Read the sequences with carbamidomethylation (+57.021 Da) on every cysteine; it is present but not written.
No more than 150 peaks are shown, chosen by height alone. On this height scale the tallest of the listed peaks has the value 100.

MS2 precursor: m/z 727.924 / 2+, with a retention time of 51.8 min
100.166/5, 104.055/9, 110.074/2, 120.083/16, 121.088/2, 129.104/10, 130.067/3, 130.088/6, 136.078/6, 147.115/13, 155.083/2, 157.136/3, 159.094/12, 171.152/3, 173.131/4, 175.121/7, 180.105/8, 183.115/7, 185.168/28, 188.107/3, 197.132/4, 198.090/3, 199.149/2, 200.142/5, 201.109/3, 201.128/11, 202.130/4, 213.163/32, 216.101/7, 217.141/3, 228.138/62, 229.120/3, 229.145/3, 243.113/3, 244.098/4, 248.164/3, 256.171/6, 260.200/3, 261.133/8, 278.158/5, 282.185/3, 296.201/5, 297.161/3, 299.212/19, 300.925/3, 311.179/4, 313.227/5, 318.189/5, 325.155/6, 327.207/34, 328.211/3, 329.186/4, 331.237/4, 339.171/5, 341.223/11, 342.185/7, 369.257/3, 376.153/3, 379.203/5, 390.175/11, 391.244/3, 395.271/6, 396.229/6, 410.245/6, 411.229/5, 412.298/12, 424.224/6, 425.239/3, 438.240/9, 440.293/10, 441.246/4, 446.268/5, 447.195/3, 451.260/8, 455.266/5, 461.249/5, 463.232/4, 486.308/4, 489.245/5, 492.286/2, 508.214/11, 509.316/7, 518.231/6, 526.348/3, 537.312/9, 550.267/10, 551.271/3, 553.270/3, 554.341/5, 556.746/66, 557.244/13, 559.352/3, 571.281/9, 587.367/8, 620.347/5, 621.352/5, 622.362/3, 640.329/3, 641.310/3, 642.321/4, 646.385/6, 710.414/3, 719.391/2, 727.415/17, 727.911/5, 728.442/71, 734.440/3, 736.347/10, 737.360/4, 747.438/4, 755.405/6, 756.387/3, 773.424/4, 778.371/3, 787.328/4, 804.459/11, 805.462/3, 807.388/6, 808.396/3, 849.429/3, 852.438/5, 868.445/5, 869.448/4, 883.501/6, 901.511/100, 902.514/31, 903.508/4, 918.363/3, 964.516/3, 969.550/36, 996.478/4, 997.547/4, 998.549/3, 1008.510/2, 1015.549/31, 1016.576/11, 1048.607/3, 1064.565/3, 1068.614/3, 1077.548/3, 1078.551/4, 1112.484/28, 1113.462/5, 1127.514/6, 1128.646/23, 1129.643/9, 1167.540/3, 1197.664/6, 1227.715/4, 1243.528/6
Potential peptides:
1. AGVVLNPGTSLDALK [high, 99%]
Modified residues: none | Calculated monoisotopic mass: 1453.8140 Da | Share of listed intensity explained: 36% | Protein: Ribulose-phosphate 3-epimerase (rpe, A0A1D2LDR8) | Protein positions: 110-124 | Organism: Brochothrix thermosphacta | Measured neutral mass: 1453.833 Da | Order not shown by the fragments: A1-V3
Annotated peaks:
147.115	y1
260.200	y2
331.237	y3
446.268	y4
559.352	y5
646.385	y6
747.438	y7
804.459	y8
901.511	y9
451.260	y9^2+
1015.549	y10
1128.646	y11
1227.715	y12
228.138	b3
327.207	b4
440.293	b5
554.341	b6
129.104	y1-18
130.088	y1-17
313.227	y3-18
883.501	y9-18
997.547	y10-18
537.312	b6-17
200.142	a3
299.212	a4
412.298	a5
256.171	int GVV
369.257	int GVVL
571.281	int PGTSLD
328.211	b4 M+1
805.462	y8 M+1
902.514	y9 M+1
998.549	y10-18 M+1
1129.643	y11 M+1

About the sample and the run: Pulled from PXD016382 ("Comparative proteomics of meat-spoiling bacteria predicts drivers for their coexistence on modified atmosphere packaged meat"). The sample: material: bacterial cells; medium: meat simulation medium; time: exponential growth phase. Cleaved with trypsin. Setup: Q Exactive HF-X, HCD.